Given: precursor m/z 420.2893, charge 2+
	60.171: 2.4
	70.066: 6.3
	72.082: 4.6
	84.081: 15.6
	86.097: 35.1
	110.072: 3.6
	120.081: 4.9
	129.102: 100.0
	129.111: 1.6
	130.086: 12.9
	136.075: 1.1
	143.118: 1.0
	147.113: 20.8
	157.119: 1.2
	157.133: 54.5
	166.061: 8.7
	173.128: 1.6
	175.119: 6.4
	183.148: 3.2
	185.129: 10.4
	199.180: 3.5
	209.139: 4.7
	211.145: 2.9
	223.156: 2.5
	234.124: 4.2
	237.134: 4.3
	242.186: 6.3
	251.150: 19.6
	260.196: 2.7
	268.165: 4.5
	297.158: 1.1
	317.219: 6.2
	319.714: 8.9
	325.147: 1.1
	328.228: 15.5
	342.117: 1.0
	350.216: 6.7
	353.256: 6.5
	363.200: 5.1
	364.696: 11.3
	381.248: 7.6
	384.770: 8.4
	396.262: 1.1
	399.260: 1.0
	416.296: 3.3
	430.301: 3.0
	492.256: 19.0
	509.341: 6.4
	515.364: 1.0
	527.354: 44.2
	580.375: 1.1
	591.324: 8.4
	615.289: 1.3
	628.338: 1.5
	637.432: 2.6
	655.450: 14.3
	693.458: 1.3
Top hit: ALKPLGIK
ID confidence: confident
Also possible: n/a
Mods: none | Matched intensity: 72% | Protein match: Mitochondrial enolase superfamily member 1 (PSYICH_LOCUS1405, A0A9P0G2T3) | Residues: 393-400 | Organism: Psylliodes chrysocephalus | Precursor neutral mass: 838.564 Da
Assigned peaks: {"immonium P": 70.066, "immonium K-NH3": 84.081, "immonium L/I": 86.097, "y1-H2O": 129.102, "y1-NH3": 130.086, "y1": 147.113, "a2": 157.133, "internal PL-CO": 183.148, "b2": 185.129, "internal PL": 211.145, "y2-H2O": 242.186, "y2": 260.196, "internal PLG": 268.165, "y3": 317.219, "y6-NH3++": 319.714, "y6++": 328.228, "internal PLGI": 381.248, "y7++": 384.770, "internal KPLG": 396.262, "y4": 430.301, "y5": 527.354, "b6": 580.375, "y6": 655.450, "b7": 693.458}

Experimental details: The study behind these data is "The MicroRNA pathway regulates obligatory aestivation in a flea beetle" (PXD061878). The sample was taken from Psylliodes chrysocephalus. Protein digestion was performed with trypsin. Measured on Q Exactive (HCD).